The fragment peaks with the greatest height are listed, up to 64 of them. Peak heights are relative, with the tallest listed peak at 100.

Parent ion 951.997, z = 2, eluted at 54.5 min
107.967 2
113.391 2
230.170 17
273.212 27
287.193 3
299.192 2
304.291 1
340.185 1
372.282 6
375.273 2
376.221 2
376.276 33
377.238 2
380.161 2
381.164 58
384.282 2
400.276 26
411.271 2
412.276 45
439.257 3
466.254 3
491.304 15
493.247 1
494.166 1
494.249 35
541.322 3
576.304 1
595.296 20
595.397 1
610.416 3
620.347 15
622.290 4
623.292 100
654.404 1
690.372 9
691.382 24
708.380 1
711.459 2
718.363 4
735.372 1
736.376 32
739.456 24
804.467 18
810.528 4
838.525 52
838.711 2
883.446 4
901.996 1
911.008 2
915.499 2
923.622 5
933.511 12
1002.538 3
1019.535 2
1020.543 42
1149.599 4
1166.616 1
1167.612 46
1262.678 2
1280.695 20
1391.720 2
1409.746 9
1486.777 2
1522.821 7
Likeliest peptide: [+229.1629]-C[+47.9847]LELFSELAEDK[+229.1629] (0.90)
Modifications: a TMT 6/10/11-plex tag on the N-terminus, trioxidation on C1 and a TMT 6/10/11-plex tag on K12
Explained intensity: 67%
Cleavages seen: 11 of 11
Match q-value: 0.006
Organism: Rattus norvegicus
Precursor neutral mass: 1901.979 Da
Stretches of unproven order: none
Annotated peaks: y1 376.276, y2 491.304, y3 620.347, y4 691.382, y5 804.467, y6 933.511, y7 1020.543, y8 1167.612, y9 1280.695, y10 1409.746, y11 1522.821, b1 381.164, b2 494.249, b3 623.292, b4 736.376, b5 883.446, y6-H2O 915.499, y7-H2O 1002.538, y8-H2O 1149.599, y9-H2O 1262.678, y10-H2O 1391.720, b4-H2O 718.363, a2 466.254, a3 595.296, a4 708.380, intact tag 230.170

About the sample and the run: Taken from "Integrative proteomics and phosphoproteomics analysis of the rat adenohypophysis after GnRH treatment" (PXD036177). The material is from Rattus norvegicus. Digestion enzyme: trypsin. Tandem mass spectra were obtained on Q Exactive HF by means of HCD fragmentation.